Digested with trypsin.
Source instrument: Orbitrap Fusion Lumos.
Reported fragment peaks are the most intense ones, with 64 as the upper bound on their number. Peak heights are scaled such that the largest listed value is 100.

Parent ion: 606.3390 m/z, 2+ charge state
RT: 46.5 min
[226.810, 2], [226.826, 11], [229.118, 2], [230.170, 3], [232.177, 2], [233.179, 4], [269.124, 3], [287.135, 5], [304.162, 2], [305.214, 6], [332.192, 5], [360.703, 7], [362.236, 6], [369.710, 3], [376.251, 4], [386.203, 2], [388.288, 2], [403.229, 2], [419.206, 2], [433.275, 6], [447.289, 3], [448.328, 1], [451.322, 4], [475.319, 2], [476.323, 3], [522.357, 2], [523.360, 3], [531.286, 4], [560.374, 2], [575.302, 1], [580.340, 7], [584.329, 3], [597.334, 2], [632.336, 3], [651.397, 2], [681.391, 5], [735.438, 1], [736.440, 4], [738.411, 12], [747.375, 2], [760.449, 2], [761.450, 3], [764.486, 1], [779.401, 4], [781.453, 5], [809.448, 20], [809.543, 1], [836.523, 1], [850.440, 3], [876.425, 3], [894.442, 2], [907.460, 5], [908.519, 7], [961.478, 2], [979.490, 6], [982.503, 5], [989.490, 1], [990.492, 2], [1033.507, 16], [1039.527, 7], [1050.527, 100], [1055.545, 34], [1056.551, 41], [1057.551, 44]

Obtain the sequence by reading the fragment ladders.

The precursor at m/z 606.3390 with charge 2+ has a neutral mass of 1210.663 Da.

y ions: C-terminus first, starting mass water plus a proton (19.018):
y2 304.162: +285.144 = perhaps E + R, or V + W (order unknown)
y3 403.229: +99.067 = V
y? 531.286: +128.057 = perhaps Q, or A + G (order unknown)
y? 632.336: +101.050 = T
y? 779.401: +147.065 = F
y? 850.440: +71.039 = A
Whole peptide (MH+) minus the last y ion: 361.23 = G with the terminal +304.21

b-ion ladder, read starting at the N-terminus, from a single proton (1.007):
b1 362.236: +361.229 = G with the terminal +304.21
b2 433.275: +71.039 = A
b3 580.340: +147.065 = F
b4 681.391: +101.051 = T
b5 738.411: +57.020 = G
b6 809.448: +71.037 = A
b7 908.519: +99.071 = V
Step from the final b ion to the whole peptide (MH+ - H2O): 285.14 = perhaps E + R, or V + W (order unknown)

Result: (+304.21)-GAFTGAV[285.144 Da], incomplete where a mass is shown.

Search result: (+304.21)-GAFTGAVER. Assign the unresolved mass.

ER accounts for the 285.144 gap (calc. 285.144).
Peptide mass: 1210.663 Da (calculated).

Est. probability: 99%
Interpreted peaks:
287.135	y2-17
304.162	y2
305.214	whole tag
362.236	b1
386.203	y3-17
403.229	y3
433.275	b2
531.286	y5
580.340	b3
597.334	p-18^2
632.336	y6
681.391	b4
738.411	b5
779.401	y7
781.453	a6
809.448	b6
850.440	y8
908.519	b7